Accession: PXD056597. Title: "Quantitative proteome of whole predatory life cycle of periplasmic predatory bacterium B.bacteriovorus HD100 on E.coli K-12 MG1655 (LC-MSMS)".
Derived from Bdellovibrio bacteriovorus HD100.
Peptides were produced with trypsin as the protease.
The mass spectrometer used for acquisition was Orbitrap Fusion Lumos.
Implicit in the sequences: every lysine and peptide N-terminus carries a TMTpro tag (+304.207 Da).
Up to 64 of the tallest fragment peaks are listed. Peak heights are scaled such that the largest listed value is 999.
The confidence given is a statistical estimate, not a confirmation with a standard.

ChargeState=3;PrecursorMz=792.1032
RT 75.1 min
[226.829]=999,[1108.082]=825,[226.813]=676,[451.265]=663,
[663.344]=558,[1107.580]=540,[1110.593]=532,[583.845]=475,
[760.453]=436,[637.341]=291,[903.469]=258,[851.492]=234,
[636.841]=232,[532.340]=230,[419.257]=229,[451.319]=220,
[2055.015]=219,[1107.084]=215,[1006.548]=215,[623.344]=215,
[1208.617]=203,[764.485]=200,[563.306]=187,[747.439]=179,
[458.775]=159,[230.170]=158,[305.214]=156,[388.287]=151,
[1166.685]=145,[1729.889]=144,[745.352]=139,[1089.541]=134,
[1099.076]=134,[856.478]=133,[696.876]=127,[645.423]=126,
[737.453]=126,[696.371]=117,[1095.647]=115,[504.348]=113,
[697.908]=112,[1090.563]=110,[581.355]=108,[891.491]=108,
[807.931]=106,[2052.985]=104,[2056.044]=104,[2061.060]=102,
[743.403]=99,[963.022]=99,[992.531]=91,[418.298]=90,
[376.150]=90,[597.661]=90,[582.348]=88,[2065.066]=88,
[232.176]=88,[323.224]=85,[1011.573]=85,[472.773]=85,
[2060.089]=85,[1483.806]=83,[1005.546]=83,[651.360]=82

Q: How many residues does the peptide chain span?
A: Number of residues: 15.

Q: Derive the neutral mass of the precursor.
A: The expression (m/z − 1.00728) × 3 evaluates to 2373.288 Da.

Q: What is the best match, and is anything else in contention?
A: NLLDMTTDAKPDYIR [99%]

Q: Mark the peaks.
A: 451.265 is y3, 663.344 is y5, 583.845 is y7(2+), 760.453 is b4, 532.340 is b2, 419.257 is b1, 1208.617 is b8, 305.214 is whole tag, 1166.685 is y7, 856.478 is b10(2+), 645.423 is b3, 1095.647 is y6, 504.348 is a2, 891.491 is b5, 807.931 is y11(2+), 992.531 is b6, 376.150 is PDY internal, 1483.806 is y10

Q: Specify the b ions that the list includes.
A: b1, b2, b3, b4, b5, b6, b8 and b10.